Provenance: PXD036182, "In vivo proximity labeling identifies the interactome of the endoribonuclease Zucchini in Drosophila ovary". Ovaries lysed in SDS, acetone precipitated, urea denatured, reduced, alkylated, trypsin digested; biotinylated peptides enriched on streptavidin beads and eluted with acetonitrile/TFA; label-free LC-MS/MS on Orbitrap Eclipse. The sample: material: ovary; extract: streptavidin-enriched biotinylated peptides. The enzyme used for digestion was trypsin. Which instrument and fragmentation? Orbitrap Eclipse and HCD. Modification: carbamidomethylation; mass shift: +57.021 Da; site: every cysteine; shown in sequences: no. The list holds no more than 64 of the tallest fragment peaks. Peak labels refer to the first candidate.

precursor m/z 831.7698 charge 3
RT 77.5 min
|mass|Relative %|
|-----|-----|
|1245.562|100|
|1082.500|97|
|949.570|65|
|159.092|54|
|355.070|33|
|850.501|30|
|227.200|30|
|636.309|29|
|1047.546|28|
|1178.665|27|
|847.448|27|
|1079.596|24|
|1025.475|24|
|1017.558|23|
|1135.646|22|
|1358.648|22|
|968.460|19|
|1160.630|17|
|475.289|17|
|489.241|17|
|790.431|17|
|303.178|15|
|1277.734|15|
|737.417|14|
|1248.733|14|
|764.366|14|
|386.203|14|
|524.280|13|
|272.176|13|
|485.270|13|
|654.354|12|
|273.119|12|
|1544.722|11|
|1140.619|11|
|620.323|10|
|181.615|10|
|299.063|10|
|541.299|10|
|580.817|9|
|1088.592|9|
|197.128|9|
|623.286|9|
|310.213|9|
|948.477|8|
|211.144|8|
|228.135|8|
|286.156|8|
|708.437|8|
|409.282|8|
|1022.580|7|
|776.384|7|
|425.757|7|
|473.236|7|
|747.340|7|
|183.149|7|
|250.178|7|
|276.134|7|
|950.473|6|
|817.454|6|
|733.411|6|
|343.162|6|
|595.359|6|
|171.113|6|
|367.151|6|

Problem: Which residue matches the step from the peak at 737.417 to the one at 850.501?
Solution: Between the peaks lies a gap of 113.084, matching leucine or isoleucine (L/I), for which the residue mass is 113.084.

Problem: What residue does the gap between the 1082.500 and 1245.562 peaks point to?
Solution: Observed 163.062, residue mass 163.063, matched to tyrosine (Y).

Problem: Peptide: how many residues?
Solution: A total of 23 residues.

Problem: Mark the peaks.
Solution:
159.092  imm W
183.149  internal PL-CO
197.128  internal PV
211.144  internal PL
276.134  internal FQ
286.156  internal VW
303.178  y3
310.213  internal LPV
409.282  internal PVIV
425.757  b8++
475.289  b9++
489.241  y5
541.299  b5
595.359  internal PVIVW
623.286  y12++
636.309  y6
737.417  b7
747.340  y7-NH3
764.366  y7
850.501  b8
949.570  b9
968.460  y9
1025.475  y10
1082.500  y11
1135.646  b10
1245.562  y12
1248.733  b11
1358.648  y13
1544.722  y14

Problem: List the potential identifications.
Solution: SDKPLPVIVWIYGGGFQFGEAGR [99%]

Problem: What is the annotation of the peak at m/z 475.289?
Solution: For m/z 475.289, the assignment is b9++: the first 9 residues (SDKPLPVIV), charge 2+.

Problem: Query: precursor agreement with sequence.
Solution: Calculated m/z: 831.7690; error: +0.9 ppm.

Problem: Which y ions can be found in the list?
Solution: y3, y5, y6, y7, y9, y10, y11, y12, y13 and y14.

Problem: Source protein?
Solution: carboxylesterase (alpha-Est1, Q9VIC3), residues 124 to 146.